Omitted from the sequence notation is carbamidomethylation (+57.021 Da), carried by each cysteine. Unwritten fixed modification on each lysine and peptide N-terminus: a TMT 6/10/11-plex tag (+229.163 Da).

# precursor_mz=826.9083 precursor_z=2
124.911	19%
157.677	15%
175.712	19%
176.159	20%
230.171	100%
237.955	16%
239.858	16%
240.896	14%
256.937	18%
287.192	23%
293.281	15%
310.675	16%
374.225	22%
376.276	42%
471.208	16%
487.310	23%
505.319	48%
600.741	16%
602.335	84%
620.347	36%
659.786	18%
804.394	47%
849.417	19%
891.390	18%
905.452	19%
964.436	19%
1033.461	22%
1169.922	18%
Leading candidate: GSLDSDNDDEK 99%
Modified residues: only the fixed ones
Calculated monoisotopic mass: 1651.7943 Da
Error: +4.7 ppm
Cleavages seen: 9 of 10
Taxon: Mus musculus
Observed mass: 1651.802 Da
Assigned peaks: cleaved tag at 230.171 | b4+ at 602.335 | y2+ at 505.319 | b6+ at 804.394 | y1+ at 376.276 | y3+ at 620.347 | b3+ at 487.310 | b1+ at 287.192 | b2+ at 374.225 | b8+ at 1033.461 | y6+ at 964.436 | y5+ at 849.417

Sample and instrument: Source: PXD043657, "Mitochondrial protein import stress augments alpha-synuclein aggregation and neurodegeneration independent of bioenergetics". Source organism: Mus musculus. Sample details: material: spinal cord, Triton X-100 insoluble fraction; extract: 0.5% Triton X-100 insoluble fraction. The proteins had been digested by trypsin. Acquisition instrument: Orbitrap Fusion Lumos.